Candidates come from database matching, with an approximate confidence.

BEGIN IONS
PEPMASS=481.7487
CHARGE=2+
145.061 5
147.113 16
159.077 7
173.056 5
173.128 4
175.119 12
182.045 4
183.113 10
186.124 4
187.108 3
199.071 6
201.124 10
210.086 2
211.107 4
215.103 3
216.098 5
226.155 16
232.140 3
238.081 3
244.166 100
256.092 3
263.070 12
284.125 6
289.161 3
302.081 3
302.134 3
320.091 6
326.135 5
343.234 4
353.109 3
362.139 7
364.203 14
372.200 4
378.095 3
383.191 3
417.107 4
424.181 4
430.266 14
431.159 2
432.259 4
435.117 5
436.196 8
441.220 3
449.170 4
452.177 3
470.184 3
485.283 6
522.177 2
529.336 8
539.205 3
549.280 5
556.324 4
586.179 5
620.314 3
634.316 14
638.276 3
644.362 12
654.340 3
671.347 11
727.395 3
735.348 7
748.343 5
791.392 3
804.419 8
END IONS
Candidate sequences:
#1 SAGISDAVSR (0.60)
#2 none of these (0.40)
Precursor neutral mass: 961.483 Da
Peak annotations: 159.077 = b2, 175.119 = y1, 216.098 = b3, 432.259 = y4, 634.316 = y6, 804.419 = y8

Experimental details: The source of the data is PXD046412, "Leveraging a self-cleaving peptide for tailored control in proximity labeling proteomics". Organism: Homo sapiens. Experimental condition: material: cells; extract: streptavidin pull-down of biotinylated proteins. The digesting enzyme was trypsin. What were the spectra measured on? Q Exactive HF. Fragments with a clear isotope pattern were recalculated as singly charged ions.